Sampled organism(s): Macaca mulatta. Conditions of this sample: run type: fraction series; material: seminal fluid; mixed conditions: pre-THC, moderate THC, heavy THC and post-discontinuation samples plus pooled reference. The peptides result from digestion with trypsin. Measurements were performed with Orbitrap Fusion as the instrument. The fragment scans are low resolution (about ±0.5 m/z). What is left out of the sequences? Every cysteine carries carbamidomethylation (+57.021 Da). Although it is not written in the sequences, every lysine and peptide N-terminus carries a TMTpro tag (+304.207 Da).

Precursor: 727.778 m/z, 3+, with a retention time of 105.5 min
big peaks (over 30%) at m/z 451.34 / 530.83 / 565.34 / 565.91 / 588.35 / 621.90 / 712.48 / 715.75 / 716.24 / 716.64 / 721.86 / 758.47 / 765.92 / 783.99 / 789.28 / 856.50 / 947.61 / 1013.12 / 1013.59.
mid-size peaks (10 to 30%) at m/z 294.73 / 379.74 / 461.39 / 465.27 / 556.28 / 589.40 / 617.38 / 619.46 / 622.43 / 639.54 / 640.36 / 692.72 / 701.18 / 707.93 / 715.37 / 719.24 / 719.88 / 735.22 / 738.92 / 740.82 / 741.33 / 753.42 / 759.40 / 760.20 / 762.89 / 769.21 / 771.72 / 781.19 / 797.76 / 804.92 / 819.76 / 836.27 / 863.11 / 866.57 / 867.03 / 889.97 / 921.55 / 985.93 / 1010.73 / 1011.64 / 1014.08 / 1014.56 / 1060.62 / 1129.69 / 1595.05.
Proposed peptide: LSELSLLSLYGIHK
Probability: 99%
Matched intensity: 38%
Cleavages seen: 7 of 13
Observed mass: 2180.312 Da
Cleavage: one end was not made by the enzyme
Order not shown by the fragments: L1-L6, S8-L9
Labelled peaks: 451.34: y1; 588.35: y2; 294.73: y2++; 758.47: y4; 379.74: y4++; 921.55: y5; 461.39: y5++; 947.61: b6; 1060.62: b7; 530.83: b7++; 712.48: b10++; 740.82: b11++; 797.76: b12++; 1129.69: b8-H2O; 565.34: b8-H2O++; 621.90: b9-H2O++; 721.86: precursor-H2O+++; 589.40: y2 isotope; 759.40: y4 isotope